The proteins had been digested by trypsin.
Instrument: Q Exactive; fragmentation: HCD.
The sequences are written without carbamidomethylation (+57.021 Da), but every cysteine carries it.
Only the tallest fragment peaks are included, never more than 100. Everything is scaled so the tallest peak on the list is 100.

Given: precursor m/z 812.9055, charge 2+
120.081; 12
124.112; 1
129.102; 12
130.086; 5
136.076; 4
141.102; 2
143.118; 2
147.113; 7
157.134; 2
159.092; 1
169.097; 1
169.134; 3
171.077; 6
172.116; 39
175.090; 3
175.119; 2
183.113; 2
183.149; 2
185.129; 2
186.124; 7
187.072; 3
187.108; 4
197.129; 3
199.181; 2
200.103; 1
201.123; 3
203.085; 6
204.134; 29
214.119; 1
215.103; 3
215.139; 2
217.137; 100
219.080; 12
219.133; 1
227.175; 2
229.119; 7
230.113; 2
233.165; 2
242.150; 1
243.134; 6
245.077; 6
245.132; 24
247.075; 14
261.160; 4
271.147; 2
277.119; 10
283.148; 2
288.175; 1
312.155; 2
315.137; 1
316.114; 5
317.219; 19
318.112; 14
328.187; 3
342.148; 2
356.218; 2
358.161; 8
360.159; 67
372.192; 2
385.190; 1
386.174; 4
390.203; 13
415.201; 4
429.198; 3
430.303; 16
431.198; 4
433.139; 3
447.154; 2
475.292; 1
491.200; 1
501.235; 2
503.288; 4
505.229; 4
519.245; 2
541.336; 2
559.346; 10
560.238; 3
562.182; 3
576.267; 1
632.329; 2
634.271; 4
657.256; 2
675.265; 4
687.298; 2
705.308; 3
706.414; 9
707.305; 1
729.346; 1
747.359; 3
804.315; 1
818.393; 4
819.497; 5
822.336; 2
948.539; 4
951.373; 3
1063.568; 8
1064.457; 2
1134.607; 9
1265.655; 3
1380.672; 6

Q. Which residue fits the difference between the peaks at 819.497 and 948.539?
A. gap=129.042; residue=glutamate (E); residue mass=129.043

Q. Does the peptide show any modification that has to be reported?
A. No, there is none to report.

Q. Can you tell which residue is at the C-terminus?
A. Lysine, symbol K.

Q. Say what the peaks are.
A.
120.081 → immonium F
129.102 → y1-H2O
130.086 → y1-NH3
147.113 → y1
175.090 → int(MA-CO)
186.124 → y2-H2O
187.072 → int(AD)
187.108 → y2-NH3
199.181 → int(LL-CO)
201.123 → int(LD-CO)
203.085 → int(MA)
204.134 → y2
215.139 → int(EL-CO)
217.137 → a2
219.080 → int(DM-CO)
227.175 → int(LL)
229.119 → int(LD)
233.165 → int(LF-CO)
243.134 → int(EL)
245.077 → int(DE)
245.132 → b2
247.075 → int(DM)
261.160 → int(LF)
277.119 → int(FE)
316.114 → int(ADE)
317.219 → y3
318.112 → int(DMA)
342.148 → b3-H2O
356.218 → int(ELL)
358.161 → int(DEL)
360.159 → b3
372.192 → int(ELF-H2O)
390.203 → int(ELF)
429.198 → int(ADEL)
430.303 → y4
431.198 → int(LDMA)
433.139 → int(DMAD)
447.154 → int(MADE)
491.200 → b4
503.288 → int(LFEL)
505.229 → int(DELF)
519.245 → int(ELFE)
541.336 → y5-H2O
559.346 → y5
706.414 → y6
819.497 → y7
948.539 → y8
1063.568 → y9
1134.607 → y10
1265.655 → y11
1380.672 → y12

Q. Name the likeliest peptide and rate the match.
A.
- MLDMADELFELLGK (very high, 99%)

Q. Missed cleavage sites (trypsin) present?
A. It has none.

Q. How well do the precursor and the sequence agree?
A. The calculated value is m/z 812.9017, and the resulting error is +4.7 ppm.

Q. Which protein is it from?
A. Multidrug DMT transporter permease (DYL72_04285, A0A191W5Y6), residues 31 to 44.

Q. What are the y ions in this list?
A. y1, y2, y3, y4, y5, y6, y7, y8, y9, y10, y11 and y12.